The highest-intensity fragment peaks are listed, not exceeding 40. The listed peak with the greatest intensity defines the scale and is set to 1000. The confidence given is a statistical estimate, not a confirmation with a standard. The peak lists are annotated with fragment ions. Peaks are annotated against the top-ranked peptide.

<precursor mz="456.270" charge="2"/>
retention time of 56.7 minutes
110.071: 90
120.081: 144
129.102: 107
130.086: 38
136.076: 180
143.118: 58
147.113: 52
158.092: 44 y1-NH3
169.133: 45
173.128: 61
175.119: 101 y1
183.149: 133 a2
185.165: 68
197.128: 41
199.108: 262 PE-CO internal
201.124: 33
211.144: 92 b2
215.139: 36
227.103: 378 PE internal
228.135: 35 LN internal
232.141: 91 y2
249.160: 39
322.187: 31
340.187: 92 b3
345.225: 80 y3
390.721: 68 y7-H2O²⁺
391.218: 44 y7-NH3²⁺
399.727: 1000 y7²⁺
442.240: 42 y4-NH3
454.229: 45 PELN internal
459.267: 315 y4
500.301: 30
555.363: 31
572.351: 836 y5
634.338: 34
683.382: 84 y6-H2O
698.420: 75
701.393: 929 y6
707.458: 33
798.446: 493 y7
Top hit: LPELNIGR - near certain
Mods: none
Calculated monoisotopic mass: 910.5236 Da
Matched intensity: 81%
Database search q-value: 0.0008
Observed mass: 910.525 Da
Residues whose order the peaks leave open: none

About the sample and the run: Digestion of the proteins employed trypsin. How were the spectra acquired? On Orbitrap Exploris 480, using HCD.